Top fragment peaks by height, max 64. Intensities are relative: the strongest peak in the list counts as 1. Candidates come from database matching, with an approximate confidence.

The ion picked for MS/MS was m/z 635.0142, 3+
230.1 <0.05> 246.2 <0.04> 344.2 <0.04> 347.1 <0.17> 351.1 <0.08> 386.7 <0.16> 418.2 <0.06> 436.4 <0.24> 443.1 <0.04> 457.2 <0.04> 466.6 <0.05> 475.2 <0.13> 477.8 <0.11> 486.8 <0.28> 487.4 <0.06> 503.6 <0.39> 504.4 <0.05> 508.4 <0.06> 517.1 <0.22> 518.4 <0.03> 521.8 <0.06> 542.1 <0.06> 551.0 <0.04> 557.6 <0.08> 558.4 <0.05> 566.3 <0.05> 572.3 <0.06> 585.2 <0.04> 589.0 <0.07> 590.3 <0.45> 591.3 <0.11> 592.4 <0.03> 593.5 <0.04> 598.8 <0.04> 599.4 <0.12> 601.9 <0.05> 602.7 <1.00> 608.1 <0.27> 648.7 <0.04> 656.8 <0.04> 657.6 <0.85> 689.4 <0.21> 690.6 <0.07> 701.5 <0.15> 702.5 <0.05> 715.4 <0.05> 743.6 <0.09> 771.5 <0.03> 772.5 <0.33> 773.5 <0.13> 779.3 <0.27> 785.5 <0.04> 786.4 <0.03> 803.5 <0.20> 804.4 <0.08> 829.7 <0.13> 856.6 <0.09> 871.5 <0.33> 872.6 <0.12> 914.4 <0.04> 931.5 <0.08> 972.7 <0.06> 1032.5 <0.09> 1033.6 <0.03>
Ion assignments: 246.2 (y(2)) | 347.1 (y(3)) | 475.2 (y(5)) | 590.3 (y(6)) | 689.4 (y(7)) | 803.5 (y(8)) | 931.5 (y(9)) | 1032.5 (y(10)) | 517.1 (y(10)²⁺) | 566.3 (y(11)²⁺) | 601.9 (y(12)²⁺) | 701.5 (b(5)) | 772.5 (b(6)) | 871.5 (b(7)) | 436.4 (b(7)²⁺) | 972.7 (b(8)) | 486.8 (b(8)²⁺) | 551.0 (b(9)²⁺) | 608.1 (b(10)²⁺) | 657.6 (b(11)²⁺) | 779.3 (b(14)²⁺) | 829.7 (b(15)²⁺) | 572.3 (y(6)-H2O) | 477.8 (b(8)-H2O²⁺) | 743.6 (y(15)²⁺ or b(13)²⁺) | 591.3 (y(6) M+1) | 702.5 (b(5) M+1) | 773.5 (b(6) M+1) | 804.4 (y(8) M+1) | 872.6 (b(7) M+1) | 1033.6 (y(10) M+1)
Peptide matches: {"[TMT6plex]-MGVLAAVTQNVDGATAR": "confident, 99%"}
Mods: a TMT 6/10/11-plex tag on the N-terminus
Chemical formula: C77[13C]4H140N23[15N]O26S
Theoretical neutral mass: 1902.0196 Da
Precursor error: +0.6 ppm
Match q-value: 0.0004
Organism: Pelagomonas calceolata
Measured neutral mass: 1902.021 Da
Residues the ladder does not order: M1-A5, G13-A14, A16-R17

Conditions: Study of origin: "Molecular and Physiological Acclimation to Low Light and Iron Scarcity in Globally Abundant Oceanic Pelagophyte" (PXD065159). The sample was obtained from Pelagomonas calceolata. Sample conditions: strain: CCMP1756; material: cells; medium: Aquil synthetic seawater; mixed conditions: iron replete, deplete and resupply at high and low light, day and night, plus pooled reference; fraction: 9. Protease: trypsin. The instrument was LTQ Orbitrap Velos, and the fragmentation method was CID. Fragment masses are of low resolution, good to about 0.5 m/z.